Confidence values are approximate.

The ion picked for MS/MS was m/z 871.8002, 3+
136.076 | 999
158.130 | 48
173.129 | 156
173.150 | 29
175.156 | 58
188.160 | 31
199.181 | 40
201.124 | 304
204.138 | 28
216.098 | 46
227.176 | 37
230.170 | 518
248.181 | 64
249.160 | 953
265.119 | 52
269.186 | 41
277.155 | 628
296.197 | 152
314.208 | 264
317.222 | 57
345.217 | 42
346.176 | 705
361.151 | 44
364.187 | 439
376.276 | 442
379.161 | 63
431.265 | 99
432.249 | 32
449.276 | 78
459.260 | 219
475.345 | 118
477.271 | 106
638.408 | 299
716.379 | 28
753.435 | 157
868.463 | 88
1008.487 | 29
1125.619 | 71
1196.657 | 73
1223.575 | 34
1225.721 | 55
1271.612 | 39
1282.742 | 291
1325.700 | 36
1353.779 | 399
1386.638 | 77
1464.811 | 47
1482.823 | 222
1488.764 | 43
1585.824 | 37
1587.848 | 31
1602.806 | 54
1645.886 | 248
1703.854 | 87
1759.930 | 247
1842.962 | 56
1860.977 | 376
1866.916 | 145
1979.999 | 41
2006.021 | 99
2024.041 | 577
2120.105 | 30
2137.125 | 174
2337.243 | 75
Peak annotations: 136.076 = immonium Y; 173.129 = internal IS-CO; 199.181 = internal LI-CO; 201.124 = internal IS; 216.098 = internal TN; 227.176 = internal LI; 230.170 = tag ion; 249.160 = a2; 265.119 = internal YT; 277.155 = b2; 296.197 = internal ISL-H2O; 314.208 = internal ISL; 346.176 = b3-H2O; 361.151 = internal YTN-H2O; 364.187 = b3; 376.276 = y1; 379.161 = internal YTN; 449.276 = a4; 459.260 = b4-H2O; 475.345 = y2; 477.271 = b4; 638.408 = y3; 753.435 = y4; 868.463 = y5; 1225.721 = y6; 1282.742 = y7; 1353.779 = y8; 1464.811 = y9-H2O; 1482.823 = y9; 1645.886 = y10; 1759.930 = y11; 1842.962 = b14-H2O; 1860.977 = b14; 2006.021 = y13-H2O; 2024.041 = y13; 2120.105 = y14-NH3; 2137.125 = y14; 2337.243 = y16
Proposed sequence: YISLIYTNYEAGK(+229.16)DDYVK(+229.16)
Reliability: 99%
Modifications: a TMT 6/10/11-plex tag on K13 and a TMT 6/10/11-plex tag on K18
Monoisotopic mass: 2612.3780 Da
Intensity explained: 88%
Backbone bonds with an ion: 15 of 17
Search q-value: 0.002
Protein's organism: Homo sapiens
Observed mass: 2612.379 Da
Stretches of unproven order: Y1-I2, Y6-T7

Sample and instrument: Derived from Homo sapiens. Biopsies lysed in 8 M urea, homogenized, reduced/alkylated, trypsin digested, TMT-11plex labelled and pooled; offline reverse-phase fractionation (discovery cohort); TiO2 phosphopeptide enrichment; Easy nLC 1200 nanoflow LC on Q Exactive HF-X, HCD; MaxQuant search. Proteins were digested with trypsin. Mass spectrometer used: Q Exactive HF-X. Peaks come from MaxQuant's processed lists, in which most multiply charged fragments are given as 1+.